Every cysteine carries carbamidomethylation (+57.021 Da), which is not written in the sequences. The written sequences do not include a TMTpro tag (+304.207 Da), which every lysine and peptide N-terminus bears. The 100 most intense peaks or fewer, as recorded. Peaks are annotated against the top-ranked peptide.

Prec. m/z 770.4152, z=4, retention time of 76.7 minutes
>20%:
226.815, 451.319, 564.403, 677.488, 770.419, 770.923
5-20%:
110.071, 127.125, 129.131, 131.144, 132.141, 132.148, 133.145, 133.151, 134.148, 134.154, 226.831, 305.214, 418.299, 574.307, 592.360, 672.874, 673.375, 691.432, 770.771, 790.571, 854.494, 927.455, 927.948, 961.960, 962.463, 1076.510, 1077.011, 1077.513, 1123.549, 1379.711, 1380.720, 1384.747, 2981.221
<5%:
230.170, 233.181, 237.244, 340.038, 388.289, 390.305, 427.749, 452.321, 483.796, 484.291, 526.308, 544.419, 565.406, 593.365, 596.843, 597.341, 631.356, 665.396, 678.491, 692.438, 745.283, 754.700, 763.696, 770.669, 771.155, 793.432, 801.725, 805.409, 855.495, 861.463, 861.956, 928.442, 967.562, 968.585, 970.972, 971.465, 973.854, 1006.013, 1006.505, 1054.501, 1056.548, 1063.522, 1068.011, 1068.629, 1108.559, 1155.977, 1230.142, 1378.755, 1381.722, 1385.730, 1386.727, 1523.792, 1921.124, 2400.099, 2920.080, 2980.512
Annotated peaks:
m/z 451.32: y1 +K
m/z 564.40: y2 +L
m/z 677.49: y3 +I
m/z 790.57: y4 +L
m/z 861.46: y12++
m/z 1006.01: y15++ +GTM
m/z 1056.55: y16++ +T
m/z 418.30: b1 +L
m/z 592.36: b3 +SS
m/z 691.43: b4 +V
m/z 854.49: b5 +Y
m/z 1068.63: b7 +LT
m/z 805.41: b12++
m/z 927.46: b14++ +ED
m/z 970.97: b15++ +S
m/z 1076.51: b17++ +PN
m/z 763.70: b18+++ +H
m/z 961.96: b15-H2O++
m/z 1068.01: b17-NH3++
m/z 390.31: a1
m/z 770.42: precursor++++
m/z 110.07: immonium H
m/z 305.21: tag ion
m/z 127.13: reporter
m/z 129.13: reporter
m/z 131.14: reporter
m/z 132.14: reporter
m/z 132.15: reporter
m/z 133.15: reporter
m/z 133.15: reporter
m/z 134.15: reporter
m/z 134.15: reporter
m/z 452.32: y1 13C
m/z 565.41: y2 13C
m/z 593.37: b3 13C
m/z 678.49: y3 13C
m/z 692.44: b4 13C
m/z 770.67: precursor++++ 13C
m/z 855.50: b5 13C
m/z 927.95: b14++ 13C
m/z 928.44: b14++ 13C2
m/z 962.46: b15-H2O++ 13C
m/z 1077.01: b17++ 13C
m/z 1077.51: b17++ 13C2
ID: LSSVYLTGTMHDEDSPNHLILK
Match confidence: 99%
Other contenders: none close
Elemental formula: C124[13C]14H222N30[15N]4O42S | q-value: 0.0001 | Source protein: Electron transfer flavoprotein-ubiquinone oxidoreductase (etf-QO, Q6MPB3) | Protein positions: 479-500

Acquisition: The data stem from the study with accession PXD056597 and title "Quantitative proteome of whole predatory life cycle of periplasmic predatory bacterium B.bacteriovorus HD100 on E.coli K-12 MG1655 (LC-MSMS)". Source species: Bdellovibrio bacteriovorus HD100. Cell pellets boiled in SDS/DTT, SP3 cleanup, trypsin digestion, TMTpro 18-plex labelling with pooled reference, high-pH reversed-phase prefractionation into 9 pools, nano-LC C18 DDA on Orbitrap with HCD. Sample conditions: strain: HD100 and K-12 MG1655; material: cell pellet; genotype: wild type; medium: Ca/HEPES buffer. Proteins were subjected to digestion with trypsin. The instrument in this experiment was Orbitrap Fusion Lumos.